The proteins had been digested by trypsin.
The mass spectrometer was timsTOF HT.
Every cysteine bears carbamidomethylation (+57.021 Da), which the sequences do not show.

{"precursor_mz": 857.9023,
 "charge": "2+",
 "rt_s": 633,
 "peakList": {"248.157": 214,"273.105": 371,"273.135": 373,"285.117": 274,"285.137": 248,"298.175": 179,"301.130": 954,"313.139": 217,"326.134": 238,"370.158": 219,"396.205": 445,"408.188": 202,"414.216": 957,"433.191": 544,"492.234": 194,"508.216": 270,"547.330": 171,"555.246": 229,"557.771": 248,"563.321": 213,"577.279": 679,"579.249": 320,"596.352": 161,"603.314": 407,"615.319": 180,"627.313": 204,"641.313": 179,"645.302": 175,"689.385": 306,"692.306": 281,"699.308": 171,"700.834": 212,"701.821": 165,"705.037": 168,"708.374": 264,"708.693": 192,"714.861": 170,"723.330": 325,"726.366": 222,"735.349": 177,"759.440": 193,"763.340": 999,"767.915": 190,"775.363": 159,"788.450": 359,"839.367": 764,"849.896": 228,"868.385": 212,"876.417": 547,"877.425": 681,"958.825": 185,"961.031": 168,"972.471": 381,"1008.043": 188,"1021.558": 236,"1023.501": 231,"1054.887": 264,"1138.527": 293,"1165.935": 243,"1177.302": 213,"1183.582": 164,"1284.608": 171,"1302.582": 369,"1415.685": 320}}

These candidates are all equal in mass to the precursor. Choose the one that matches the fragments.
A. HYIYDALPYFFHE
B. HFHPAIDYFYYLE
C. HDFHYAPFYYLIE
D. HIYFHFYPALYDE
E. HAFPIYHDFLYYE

A fits best. The b and y ions that match come to 11 for A, 1 for B, 2 for C, 1 for D and 0 for E.

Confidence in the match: 0.99
Peak annotations: 273.135 = a2 | 285.117 = y2 | 301.130 = b2 | 396.205 = b3-H2O | 414.216 = b3 | 555.246 = internal YIYD | 577.279 = b4 | 579.249 = y4 | 692.306 = b5 | 735.349 = a6 | 763.340 = b6 | 775.363 = b12-H2O^2 | 839.367 = y6 | 876.417 = b7 | 1023.501 = y8 | 1138.527 = y9